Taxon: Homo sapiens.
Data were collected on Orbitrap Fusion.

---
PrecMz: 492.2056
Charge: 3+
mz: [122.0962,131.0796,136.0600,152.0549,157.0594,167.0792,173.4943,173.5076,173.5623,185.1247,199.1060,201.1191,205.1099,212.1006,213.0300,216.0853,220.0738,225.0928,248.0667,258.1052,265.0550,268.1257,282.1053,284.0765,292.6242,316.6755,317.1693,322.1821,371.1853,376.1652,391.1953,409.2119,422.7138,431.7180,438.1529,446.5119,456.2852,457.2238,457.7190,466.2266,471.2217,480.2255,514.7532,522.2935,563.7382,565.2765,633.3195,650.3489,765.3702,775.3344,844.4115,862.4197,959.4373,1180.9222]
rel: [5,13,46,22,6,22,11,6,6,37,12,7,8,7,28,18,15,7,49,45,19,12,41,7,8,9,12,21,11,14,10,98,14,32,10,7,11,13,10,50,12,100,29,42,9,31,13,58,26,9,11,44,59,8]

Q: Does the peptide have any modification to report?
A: Yes, the peptide carries carbamidomethylation on C2, phosphorylation on S5 and a heavy SILAC label on R12.

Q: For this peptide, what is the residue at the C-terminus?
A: R, arginine.

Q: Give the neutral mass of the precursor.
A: The m/z less the proton mass (1.00728), all multiplied by 3, is 1473.595 Da.

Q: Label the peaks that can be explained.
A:
185.12	y1 +R(+10.01)
322.18	y2 +H
409.21	y3 +S
205.11	y3++
522.29	y4 +I
650.35	y5 +Q
765.37	y6 +D
862.42	y7 +P
431.72	y7++
563.74	y9++ +PS(+79.97)
376.17	y9+++
248.07	b2 +SC(+57.02)
391.20	y3-H2O
633.32	y5-NH3
316.68	y5-H2O++
317.17	y5-NH3++
844.41	y7-H2O
422.71	y7-H2O++
466.23	y8-H3PO4++
514.75	y9-H3PO4++
565.28	y10-H3PO4++
220.07	a2
199.11	internal TP
201.12	internal IS
225.09	internal SH
265.06	internal PS(+79.97)

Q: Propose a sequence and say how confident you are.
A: {"SC(+57.02)TPS(+79.97)PDQISHR(+10.01)": "very strong"}